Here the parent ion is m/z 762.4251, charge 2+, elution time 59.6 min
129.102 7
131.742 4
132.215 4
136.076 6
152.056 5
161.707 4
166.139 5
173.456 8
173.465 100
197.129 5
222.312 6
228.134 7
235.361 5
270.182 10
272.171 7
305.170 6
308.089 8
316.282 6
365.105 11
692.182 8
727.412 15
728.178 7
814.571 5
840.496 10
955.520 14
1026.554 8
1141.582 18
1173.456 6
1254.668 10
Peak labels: {"a2": 129.10, "b3": 270.18, "y2": 272.17, "y7": 727.41, "y8": 840.50, "b10": 955.52, "y10": 1026.55, "y11": 1141.58, "y12": 1254.67}
Leading candidate: VGILDADITGPSIPR
Confidence: high
Mods: none | Calculated mass: 1522.8355 Da | Precursor error: +0.1 ppm | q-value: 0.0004 | Neutral mass: 1522.836 Da

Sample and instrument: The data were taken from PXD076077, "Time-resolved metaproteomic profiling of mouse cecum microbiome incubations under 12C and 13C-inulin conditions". enzyme=trypsin. Mass spectrometer Orbitrap Fusion, fragmentation HCD.